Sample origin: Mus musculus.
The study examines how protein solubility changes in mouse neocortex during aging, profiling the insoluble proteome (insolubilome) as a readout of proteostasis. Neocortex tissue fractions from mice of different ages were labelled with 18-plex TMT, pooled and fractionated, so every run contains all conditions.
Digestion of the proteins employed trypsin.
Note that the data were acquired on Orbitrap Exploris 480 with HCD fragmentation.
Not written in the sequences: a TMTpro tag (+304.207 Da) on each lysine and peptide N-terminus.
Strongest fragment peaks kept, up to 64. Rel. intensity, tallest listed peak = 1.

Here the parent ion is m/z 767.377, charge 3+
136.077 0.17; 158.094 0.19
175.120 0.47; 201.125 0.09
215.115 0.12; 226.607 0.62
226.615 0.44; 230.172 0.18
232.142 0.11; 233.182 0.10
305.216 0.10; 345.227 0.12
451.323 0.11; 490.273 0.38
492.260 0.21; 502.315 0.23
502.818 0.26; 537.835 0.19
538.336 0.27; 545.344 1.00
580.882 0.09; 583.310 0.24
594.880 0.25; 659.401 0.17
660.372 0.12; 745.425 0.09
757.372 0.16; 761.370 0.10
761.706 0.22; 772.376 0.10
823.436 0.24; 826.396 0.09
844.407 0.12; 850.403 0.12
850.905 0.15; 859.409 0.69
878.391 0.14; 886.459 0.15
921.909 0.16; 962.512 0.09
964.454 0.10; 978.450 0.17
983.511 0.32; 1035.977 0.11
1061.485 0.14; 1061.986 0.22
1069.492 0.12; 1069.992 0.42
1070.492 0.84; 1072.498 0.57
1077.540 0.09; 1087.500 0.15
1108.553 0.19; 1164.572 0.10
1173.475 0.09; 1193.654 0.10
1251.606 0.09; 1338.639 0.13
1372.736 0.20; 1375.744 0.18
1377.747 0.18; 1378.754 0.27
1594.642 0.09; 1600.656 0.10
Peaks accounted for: 175.12 (y1 +R) | 232.14 (y2 +G) | 345.23 (y3 +L) | 545.34 (y5 +SL) | 660.37 (y6 +D) | 823.44 (y7 +Y) | 490.27 (y8^2+ +R) | 772.38 (y14^2+) | 859.41 (y16^2+ +SS) | 583.31 (b2 +YD) | 757.37 (b4 +SS) | 844.41 (b5 +S) | 878.39 (b13^2+) | 921.91 (b14^2+ +S) | 978.45 (b15^2+ +L) | 158.09 (y1-NH3) | 215.12 (y2-NH3) | 962.51 (y8-NH3) | 1077.54 (y9-NH3) | 1164.57 (y10-NH3) | 1251.61 (y11-NH3) | 1338.64 (y12-NH3) | 850.40 (y16-H2O^2+) | 826.40 (b5-H2O) | 761.37 (precursor-H2O^3+) | 761.71 (precursor-NH3^3+) | 201.13 (int SL) | 136.08 (Imm-Y) | 305.22 (cleaved tag) | 850.91 (y16-H2O^2+ isotope)
Peptide: YDSSSTSSSDRYDSLLGR 99%
PTMs: only the fixed ones
Calculated mass: 2299.0889 Da
Matched intensity: 44%
Source protein: Protein phosphatase 1 regulatory subunit 12A (Ppp1r12a, Q9DBR7)
Position in protein: 889-906